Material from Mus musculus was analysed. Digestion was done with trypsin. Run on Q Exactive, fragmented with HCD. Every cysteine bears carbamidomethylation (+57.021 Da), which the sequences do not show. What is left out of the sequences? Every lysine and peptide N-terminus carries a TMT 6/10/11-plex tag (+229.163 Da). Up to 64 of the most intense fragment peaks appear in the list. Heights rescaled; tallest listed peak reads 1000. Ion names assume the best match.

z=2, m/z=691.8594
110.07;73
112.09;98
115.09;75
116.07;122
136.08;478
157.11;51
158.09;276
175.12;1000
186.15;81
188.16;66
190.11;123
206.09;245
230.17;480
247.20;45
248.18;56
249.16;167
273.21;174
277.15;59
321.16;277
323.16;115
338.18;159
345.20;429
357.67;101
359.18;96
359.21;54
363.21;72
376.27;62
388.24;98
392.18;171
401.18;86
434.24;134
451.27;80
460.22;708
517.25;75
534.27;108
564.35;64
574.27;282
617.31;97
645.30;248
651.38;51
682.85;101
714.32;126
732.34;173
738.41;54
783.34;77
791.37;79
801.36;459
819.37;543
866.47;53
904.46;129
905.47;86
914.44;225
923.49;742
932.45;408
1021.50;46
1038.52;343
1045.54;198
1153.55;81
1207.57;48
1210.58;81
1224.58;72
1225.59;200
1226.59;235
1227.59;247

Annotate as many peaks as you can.
- 175.12: y1
- 338.18: y2
- 451.27: y3
- 564.35: y4
- 651.38: y5
- 738.41: y6
- 866.47: y8
- 923.49: y9
- 1038.52: y10
- 345.20: b1
- 460.22: b2
- 517.25: b3
- 574.27: b4
- 645.30: b5
- 732.34: b6
- 819.37: b7
- 932.45: b8
- 1045.54: b9
- 157.11: y1-H2O
- 158.09: y1-NH3
- 321.16: y2-NH3
- 434.24: y3-NH3
- 714.32: b6-H2O
- 801.36: b7-H2O
- 914.44: b8-H2O
- 617.31: a5
- 791.37: a7
- 904.46: a8
- 682.85: prec-H2O^2+
- 249.16: LY-CO internal
- 277.15: LY internal
- 112.09: imm(R-NH3)
- 136.08: imm(Y)
- 230.17: intact tag

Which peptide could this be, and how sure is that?
- DN[+0.9840]GGASSILYR [near certain]

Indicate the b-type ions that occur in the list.
b1, b2, b3, b4, b5, b6, b7, b8 and b9.